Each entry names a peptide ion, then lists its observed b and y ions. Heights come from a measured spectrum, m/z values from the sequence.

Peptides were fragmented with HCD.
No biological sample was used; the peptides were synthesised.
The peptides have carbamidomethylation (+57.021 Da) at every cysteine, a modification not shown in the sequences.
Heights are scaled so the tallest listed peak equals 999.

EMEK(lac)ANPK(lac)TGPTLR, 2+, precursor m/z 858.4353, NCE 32
(175.119,243) (y1)
(261.090,84) (b2)
(288.203,134) (y2)
(389.251,73) (y3)
(390.133,44) (b3)
(486.303,138) (y4)
(543.325,377) (y5)
(590.249,137) (b4)
(644.373,344) (y6)
(661.286,24) (b5)
(663.872,21) (y11(2+))
(775.329,53) (b6)
(844.489,62) (y7)
(941.541,999) (y8)
(1055.584,442) (y9)
(1072.498,37) (b8)
(1126.621,504) (y10)
(1326.738,75) (y11)
(1428.667,8) (b12)
(1455.780,7) (y12)

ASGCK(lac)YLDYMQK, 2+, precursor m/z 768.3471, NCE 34
(147.113,715) (y1)
(159.076,135) (b2)
(216.098,126) (b3)
(275.171,335) (y2)
(406.212,323) (y3)
(569.275,533) (y4)
(684.302,574) (y5)
(797.386,526) (y6)
(960.450,999) (y7)
(1160.566,375) (y8)
(1377.618,178) (y10)

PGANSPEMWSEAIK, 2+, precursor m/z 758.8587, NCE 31
(147.113,524) (y1)
(155.081,608) (b2)
(226.119,516) (b3)
(260.197,56) (y2)
(331.234,162) (y3)
(340.162,236) (b4)
(427.194,299) (b5)
(432.718,54) (y7(2+))
(460.277,95) (y4)
(545.766,196) (y9(2+))
(547.309,248) (y5)
(653.289,142) (b7)
(733.388,315) (y6)
(784.329,141) (b8)
(864.428,76) (y7)
(970.409,15) (b9)
(993.471,131) (y8)
(1057.441,12) (b10)
(1090.524,999) (y9)
(1177.556,187) (y10)
(1186.483,95) (b11)
(1257.521,108) (b12)
(1291.599,13) (y11)
(1362.636,244) (y12)
(1370.604,64) (b13)
(1419.657,121) (y13)

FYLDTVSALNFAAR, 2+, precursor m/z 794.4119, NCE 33
(175.119,293) (y1)
(311.139,488) (b2)
(317.193,56) (y3)
(424.223,64) (b3)
(578.305,92) (y5)
(691.389,217) (y6)
(762.426,213) (y7)
(849.458,999) (y8)
(948.526,325) (y9)
(1049.574,320) (y10)
(1164.601,533) (y11)
(1277.685,372) (y12)

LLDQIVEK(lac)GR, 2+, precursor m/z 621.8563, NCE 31
(175.119,95) (y1)
(227.175,422) (b2)
(232.140,169) (y2)
(330.687,37) (y5(2+))
(342.202,143) (b3)
(387.229,10) (y6(2+))
(432.257,234) (y3)
(451.259,12) (y7(2+))
(470.261,218) (b4)
(506.290,10) (b8(2+))
(508.772,1) (y8(2+))
(561.299,407) (y4)
(583.345,58) (b5)
(660.367,999) (y5)
(682.413,8) (b6)
(773.452,496) (y6)
(901.510,183) (y7)
(1016.537,794) (y8)
(1068.594,1) (b9)
(1129.621,72) (y9)

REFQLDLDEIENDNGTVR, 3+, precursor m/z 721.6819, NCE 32
(175.119,487) (y1)
(274.187,119) (y2)
(281.143,81) (b4(2+))
(286.151,64) (b2)
(331.167,40) (y6(2+))
(337.685,16) (b5(2+))
(375.235,15) (y3)
(395.198,23) (b6(2+))
(432.257,146) (y4)
(451.740,39) (b7(2+))
(509.252,72) (y9(2+))
(509.254,72) (b8(2+))
(546.299,421) (y5)
(561.278,387) (b4)
(630.317,139) (b10(2+))
(631.286,41) (y11(2+))
(661.326,113) (y6)
(674.362,288) (b5)
(775.369,716) (y7)
(789.389,411) (b6)
(902.473,289) (b7)
(904.412,999) (y8)
(1017.496,649) (y9)
(1017.500,649) (b8)
(1146.539,903) (y10)
(1146.543,903) (b9)
(1259.627,56) (b10)
(1261.566,142) (y11)
(1388.669,11) (b11)

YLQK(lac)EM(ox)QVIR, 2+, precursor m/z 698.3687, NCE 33
(175.119,999) (y1)
(277.155,450) (b2)
(288.203,481) (y2)
(387.271,273) (y3)
(405.213,178) (b3)
(441.207,128) (b6(2+))
(496.266,70) (y7(2+))
(515.330,248) (y4)
(560.295,82) (y8(2+))
(605.329,79) (b4)
(616.837,71) (y9(2+))
(662.365,316) (y5)
(791.408,730) (y6)
(991.524,851) (y7)
(1119.583,684) (y8)
(1232.667,112) (y9)

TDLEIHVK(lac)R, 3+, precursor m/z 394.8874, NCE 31
(175.119,811) (y1)
(217.082,397) (b2)
(306.185,982) (y4(2+))
(330.166,201) (b3)
(362.727,849) (y5(2+))
(375.235,589) (y2)
(404.714,28) (b7(2+))
(427.248,405) (y6(2+))
(474.303,500) (y3)
(483.790,999) (y7(2+))
(541.304,958) (y8(2+))
(611.362,827) (y4)
(724.446,313) (y5)
(853.489,239) (y6)